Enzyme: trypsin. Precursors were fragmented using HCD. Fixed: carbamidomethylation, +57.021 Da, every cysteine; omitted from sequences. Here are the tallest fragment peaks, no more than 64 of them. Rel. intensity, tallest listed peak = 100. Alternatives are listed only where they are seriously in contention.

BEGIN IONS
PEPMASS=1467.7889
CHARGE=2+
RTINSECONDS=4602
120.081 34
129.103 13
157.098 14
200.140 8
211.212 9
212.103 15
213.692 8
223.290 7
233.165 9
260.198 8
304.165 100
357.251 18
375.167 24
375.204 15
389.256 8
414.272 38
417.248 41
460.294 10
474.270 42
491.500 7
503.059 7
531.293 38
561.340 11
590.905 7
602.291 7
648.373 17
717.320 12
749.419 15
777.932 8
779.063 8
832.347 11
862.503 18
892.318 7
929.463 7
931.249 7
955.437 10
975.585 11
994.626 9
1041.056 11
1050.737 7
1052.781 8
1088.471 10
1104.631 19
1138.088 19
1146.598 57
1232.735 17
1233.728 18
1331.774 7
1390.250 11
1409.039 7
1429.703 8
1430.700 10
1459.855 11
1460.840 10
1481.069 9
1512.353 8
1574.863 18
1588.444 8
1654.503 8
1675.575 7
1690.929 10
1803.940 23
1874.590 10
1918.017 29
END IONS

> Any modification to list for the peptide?
Yes, the following: carbamylation on the N-terminus.

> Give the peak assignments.
260.198 = y2 +LK | 357.251 = y3 +P | 414.272 = y4 +G | 561.340 = y5 +F | 648.373 = y6 +S | 749.419 = y7 +T | 862.503 = y8 +L | 975.585 = y9 +L | 1104.631 = y10 +E | 1232.735 = y11 +K | 1459.855 = y13 +QV | 1574.863 = y14 +D | 1803.940 = y16 +ND | 157.098 = b1 +(carb)-L | 304.165 = b2 +F | 417.248 = b3 +I | 474.270 = b4 +G | 531.293 = b5 +G | 129.103 = a1 | 389.256 = a3 | 212.103 = internal-PN | 375.167 = internal-PNY | 375.204 = internal-FIGG | 602.291 = internal-PNYLN | 717.320 = internal-PNYLND | 120.081 = imm. F | 1233.728 = y11 iso1

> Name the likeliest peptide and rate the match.
(carb)-LFIGGLPNYLNDDQVKELLTSFGPLK - 0.99